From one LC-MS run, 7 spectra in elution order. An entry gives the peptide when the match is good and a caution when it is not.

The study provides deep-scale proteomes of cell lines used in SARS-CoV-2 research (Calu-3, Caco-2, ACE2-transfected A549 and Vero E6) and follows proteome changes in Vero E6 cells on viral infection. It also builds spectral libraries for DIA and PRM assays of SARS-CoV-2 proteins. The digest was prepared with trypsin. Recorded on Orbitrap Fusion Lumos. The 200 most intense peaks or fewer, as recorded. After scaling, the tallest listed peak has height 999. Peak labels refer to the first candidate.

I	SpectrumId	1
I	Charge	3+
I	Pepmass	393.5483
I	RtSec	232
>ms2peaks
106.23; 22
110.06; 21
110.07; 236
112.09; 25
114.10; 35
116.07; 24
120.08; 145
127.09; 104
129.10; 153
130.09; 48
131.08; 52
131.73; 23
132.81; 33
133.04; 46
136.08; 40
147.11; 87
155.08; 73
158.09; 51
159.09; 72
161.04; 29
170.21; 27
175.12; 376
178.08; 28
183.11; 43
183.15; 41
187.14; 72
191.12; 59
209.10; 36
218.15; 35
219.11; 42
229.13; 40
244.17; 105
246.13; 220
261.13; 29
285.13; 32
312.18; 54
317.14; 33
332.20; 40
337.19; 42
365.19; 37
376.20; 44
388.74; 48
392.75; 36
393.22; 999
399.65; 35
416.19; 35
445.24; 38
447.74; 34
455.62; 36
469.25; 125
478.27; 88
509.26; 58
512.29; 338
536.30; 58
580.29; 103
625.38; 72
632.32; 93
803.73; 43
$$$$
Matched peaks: none made
Best match: no peptide assigned
Neutral mass: 1177.623 Da

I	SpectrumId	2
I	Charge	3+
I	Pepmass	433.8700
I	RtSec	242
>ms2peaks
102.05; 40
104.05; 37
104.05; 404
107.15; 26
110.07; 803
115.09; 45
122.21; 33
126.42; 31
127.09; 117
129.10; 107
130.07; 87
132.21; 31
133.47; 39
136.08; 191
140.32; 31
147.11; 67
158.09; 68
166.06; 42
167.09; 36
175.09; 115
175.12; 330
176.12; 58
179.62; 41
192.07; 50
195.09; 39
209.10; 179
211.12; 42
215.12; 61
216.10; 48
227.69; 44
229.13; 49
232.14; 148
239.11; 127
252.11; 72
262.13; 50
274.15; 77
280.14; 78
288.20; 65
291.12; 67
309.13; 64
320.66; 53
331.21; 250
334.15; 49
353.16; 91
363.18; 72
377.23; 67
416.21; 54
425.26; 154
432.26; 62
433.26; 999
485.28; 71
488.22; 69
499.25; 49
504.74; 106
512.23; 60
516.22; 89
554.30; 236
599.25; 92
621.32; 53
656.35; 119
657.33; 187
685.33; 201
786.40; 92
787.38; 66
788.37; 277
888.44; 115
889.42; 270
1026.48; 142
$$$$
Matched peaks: none made
Best match: unidentified
Neutral mass: 1298.588 Da

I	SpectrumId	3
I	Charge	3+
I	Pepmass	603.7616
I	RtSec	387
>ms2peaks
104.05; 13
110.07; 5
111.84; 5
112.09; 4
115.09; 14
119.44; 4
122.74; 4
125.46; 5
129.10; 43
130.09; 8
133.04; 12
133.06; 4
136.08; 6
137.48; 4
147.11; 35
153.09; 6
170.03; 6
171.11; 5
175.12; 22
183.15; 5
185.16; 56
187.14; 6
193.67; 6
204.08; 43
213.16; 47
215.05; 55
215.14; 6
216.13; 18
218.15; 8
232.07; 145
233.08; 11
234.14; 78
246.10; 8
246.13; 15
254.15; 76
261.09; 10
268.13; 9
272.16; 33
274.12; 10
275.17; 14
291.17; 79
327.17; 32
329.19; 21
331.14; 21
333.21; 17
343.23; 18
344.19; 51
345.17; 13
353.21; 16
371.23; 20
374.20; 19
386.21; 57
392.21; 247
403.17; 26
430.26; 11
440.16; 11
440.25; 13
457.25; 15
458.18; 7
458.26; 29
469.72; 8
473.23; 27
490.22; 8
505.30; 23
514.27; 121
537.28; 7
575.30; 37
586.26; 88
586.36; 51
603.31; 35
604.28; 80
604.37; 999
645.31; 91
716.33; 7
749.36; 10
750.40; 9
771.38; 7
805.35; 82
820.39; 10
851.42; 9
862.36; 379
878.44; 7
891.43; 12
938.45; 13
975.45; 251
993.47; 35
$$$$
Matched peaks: none made
Best match: no peptide assigned
Neutral mass: 1808.263 Da

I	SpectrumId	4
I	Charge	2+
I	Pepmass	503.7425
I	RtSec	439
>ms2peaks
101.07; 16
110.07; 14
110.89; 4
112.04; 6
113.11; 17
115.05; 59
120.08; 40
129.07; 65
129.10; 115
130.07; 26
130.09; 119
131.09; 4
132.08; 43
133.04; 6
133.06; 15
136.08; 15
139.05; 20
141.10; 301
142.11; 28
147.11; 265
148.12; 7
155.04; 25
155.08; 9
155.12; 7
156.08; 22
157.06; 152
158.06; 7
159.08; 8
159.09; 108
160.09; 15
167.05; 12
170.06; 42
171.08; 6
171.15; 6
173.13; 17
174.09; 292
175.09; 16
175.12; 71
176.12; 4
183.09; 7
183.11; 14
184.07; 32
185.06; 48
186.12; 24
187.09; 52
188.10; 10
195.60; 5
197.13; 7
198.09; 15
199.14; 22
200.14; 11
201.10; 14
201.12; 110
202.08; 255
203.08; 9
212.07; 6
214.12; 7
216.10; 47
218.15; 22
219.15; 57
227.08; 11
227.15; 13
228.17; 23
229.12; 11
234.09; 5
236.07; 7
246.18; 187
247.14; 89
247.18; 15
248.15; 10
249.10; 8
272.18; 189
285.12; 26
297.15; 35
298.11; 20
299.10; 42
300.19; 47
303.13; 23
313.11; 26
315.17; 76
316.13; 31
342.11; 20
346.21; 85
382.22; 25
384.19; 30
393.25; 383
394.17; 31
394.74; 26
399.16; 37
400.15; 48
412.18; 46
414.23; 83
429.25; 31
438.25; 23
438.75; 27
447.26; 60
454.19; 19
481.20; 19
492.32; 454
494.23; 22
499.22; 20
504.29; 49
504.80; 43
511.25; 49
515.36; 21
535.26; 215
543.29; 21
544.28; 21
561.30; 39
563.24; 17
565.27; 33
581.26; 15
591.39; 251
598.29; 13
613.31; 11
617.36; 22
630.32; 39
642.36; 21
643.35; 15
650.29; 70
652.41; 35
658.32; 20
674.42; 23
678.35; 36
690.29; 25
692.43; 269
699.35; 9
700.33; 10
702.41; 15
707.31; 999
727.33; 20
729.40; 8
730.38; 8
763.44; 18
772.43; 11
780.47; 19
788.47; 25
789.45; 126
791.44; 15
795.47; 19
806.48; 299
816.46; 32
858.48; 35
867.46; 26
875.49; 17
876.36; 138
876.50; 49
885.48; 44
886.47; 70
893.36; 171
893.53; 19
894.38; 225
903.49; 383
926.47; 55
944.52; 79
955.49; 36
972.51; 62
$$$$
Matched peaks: none made
Best match: unknown
Neutral mass: 1005.470 Da

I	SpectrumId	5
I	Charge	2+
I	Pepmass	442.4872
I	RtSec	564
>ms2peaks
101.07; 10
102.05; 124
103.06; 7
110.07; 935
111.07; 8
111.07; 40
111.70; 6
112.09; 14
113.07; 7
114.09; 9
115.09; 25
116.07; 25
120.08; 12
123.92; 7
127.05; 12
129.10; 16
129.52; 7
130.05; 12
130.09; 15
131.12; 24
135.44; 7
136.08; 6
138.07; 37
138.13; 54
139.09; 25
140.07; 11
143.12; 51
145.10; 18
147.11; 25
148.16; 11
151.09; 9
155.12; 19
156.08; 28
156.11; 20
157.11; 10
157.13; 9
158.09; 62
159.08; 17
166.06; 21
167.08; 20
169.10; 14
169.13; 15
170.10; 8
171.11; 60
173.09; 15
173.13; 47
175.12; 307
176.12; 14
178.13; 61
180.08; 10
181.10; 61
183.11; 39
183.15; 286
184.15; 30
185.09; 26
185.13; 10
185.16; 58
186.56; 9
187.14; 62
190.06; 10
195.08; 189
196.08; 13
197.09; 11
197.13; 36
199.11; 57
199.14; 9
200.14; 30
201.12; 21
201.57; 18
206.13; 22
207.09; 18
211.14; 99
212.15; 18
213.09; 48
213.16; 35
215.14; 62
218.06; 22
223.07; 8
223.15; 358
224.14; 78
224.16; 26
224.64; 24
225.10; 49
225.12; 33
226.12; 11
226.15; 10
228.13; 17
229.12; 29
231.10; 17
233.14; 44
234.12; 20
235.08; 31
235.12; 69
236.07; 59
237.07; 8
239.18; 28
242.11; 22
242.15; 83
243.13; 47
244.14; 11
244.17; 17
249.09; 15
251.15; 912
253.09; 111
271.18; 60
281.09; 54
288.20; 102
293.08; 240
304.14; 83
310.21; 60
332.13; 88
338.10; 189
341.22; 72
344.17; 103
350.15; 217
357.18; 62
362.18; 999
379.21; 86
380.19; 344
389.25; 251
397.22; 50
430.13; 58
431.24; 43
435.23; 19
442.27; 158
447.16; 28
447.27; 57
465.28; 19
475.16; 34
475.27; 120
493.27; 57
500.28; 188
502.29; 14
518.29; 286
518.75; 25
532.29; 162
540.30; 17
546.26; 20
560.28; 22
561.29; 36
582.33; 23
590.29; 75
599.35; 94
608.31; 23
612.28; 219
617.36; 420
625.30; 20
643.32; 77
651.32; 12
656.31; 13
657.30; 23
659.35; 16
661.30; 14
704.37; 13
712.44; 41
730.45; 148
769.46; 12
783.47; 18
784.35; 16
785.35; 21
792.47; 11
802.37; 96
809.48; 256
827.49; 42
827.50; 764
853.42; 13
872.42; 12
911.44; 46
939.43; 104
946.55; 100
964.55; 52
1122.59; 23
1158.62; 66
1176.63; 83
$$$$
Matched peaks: none made
Best match: no peptide assigned
Neutral mass: 882.960 Da

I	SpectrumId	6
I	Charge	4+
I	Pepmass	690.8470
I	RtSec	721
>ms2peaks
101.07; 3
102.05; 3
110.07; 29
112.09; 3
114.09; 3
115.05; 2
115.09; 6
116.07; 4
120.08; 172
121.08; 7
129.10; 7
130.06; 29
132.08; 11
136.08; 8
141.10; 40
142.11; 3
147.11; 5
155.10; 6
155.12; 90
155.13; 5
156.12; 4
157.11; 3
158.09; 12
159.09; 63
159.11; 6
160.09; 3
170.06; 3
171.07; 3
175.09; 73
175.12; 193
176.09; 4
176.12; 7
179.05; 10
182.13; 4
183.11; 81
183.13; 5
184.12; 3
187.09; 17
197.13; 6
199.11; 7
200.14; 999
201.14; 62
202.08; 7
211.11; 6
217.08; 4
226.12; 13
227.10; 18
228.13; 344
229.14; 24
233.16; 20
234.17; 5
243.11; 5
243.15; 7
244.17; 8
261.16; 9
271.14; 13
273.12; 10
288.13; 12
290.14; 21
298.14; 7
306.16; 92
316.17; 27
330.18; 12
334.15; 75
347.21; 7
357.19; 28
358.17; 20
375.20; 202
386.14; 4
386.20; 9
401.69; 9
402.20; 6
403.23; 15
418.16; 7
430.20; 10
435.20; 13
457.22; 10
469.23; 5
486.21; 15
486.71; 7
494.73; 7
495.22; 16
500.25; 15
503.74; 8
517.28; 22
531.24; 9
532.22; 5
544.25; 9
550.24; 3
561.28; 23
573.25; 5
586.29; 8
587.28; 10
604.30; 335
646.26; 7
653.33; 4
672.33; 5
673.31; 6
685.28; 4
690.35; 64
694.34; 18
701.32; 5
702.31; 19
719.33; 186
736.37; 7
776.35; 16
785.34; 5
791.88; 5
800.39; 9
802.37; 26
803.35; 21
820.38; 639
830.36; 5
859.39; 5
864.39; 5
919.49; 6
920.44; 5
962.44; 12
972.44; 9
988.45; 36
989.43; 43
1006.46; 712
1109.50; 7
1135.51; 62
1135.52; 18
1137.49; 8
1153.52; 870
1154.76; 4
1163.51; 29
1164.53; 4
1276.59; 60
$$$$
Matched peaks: none made
Best match: no reliable match
Neutral mass: 2759.359 Da

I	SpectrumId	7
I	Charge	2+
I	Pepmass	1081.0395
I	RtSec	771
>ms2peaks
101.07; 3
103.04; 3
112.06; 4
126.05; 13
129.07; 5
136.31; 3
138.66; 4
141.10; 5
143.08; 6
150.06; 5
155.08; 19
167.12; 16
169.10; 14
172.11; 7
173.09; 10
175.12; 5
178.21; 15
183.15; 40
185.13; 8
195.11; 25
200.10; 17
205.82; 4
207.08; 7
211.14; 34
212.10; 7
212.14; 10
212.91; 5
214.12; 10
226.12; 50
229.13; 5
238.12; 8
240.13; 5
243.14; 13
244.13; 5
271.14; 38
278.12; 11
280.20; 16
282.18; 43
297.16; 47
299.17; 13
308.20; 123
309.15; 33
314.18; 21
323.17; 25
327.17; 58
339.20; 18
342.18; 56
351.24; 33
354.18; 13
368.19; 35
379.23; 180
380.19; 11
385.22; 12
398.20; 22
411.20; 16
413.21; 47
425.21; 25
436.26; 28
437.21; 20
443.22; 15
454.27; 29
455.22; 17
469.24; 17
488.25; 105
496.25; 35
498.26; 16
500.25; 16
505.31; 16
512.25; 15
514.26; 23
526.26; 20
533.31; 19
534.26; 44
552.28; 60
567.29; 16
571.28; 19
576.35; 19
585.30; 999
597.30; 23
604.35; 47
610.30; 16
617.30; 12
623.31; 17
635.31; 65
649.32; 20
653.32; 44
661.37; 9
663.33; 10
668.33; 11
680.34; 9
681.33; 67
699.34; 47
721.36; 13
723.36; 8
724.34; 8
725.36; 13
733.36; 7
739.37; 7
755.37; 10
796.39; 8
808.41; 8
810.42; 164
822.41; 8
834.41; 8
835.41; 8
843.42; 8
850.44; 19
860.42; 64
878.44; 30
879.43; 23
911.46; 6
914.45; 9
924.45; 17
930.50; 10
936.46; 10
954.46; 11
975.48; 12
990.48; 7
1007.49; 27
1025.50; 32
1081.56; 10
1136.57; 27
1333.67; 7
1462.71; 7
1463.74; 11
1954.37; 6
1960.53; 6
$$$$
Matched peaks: none made
Best match: none found
Neutral mass: 2160.064 Da